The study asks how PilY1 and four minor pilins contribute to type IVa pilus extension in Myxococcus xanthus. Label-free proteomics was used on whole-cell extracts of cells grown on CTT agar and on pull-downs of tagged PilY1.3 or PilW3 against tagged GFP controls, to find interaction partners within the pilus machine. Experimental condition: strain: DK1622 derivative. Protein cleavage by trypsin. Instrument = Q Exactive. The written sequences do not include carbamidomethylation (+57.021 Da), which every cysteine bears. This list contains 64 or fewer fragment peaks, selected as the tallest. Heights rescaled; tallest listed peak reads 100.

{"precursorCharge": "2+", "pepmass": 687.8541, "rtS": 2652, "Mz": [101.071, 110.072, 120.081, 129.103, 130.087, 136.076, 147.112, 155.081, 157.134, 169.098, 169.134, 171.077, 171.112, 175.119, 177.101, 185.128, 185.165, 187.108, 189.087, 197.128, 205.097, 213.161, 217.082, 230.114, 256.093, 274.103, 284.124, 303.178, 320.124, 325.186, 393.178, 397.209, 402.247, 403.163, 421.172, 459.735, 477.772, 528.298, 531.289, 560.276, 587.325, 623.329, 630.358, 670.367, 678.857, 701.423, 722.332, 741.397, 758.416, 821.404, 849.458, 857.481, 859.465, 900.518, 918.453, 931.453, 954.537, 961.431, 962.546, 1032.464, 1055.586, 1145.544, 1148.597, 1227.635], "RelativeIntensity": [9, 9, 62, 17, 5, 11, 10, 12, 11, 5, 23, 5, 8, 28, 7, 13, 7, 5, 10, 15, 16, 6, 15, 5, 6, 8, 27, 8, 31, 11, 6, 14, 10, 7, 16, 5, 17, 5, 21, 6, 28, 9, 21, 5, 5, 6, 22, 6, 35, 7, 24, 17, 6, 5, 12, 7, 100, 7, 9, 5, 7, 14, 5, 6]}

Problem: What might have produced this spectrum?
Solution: {"FGDTPVQVEVQR": 0.99}

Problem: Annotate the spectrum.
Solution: 101.071 = immonium Q, 120.081 = immonium F, 169.134 = int PV-CO, 175.119 = y1, 177.101 = a2, 189.087 = int DT-CO, 197.128 = int PV, 205.097 = b2, 217.082 = int DT, 256.093 = int GDT-H2O, 274.103 = int GDT, 303.178 = y2, 320.124 = b3, 325.186 = int PVQ, 393.178 = a4, 402.247 = y3, 403.163 = b4-H2O, 421.172 = b4, 477.772 = y8++, 528.298 = y9++, 531.289 = y4, 630.358 = y5, 741.397 = y6-NH3, 758.416 = y6, 857.481 = y7, 954.537 = y8, 1055.586 = y9, 1227.635 = y11

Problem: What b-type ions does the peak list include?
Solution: b2, b3 and b4.